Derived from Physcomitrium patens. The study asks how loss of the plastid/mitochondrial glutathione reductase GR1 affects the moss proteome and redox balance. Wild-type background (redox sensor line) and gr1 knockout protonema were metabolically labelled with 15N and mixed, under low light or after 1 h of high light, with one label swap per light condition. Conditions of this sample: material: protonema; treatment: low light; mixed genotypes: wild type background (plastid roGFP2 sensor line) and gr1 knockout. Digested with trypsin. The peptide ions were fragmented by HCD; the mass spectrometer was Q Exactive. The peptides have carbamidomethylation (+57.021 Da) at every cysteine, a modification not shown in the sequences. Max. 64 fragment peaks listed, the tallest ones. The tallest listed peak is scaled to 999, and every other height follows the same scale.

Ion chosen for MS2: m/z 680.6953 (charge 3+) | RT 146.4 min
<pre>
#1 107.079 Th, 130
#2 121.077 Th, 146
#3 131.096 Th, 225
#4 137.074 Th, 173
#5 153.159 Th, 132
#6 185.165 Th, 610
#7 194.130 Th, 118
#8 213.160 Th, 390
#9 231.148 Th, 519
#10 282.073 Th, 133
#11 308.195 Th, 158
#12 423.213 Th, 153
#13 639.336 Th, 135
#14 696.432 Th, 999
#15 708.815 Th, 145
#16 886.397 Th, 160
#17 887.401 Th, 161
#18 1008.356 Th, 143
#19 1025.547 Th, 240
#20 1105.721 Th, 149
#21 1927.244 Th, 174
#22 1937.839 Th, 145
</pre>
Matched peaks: 696.432 y6, 185.165 a2, 213.160 b2, 1025.547 y9, 308.195 int(PPL)
Best candidate: IVAGTAANM[Oxidation]GIDVDPPLLEK
Assignment confidence: 0.60
Neutral mass: 2039.064 Da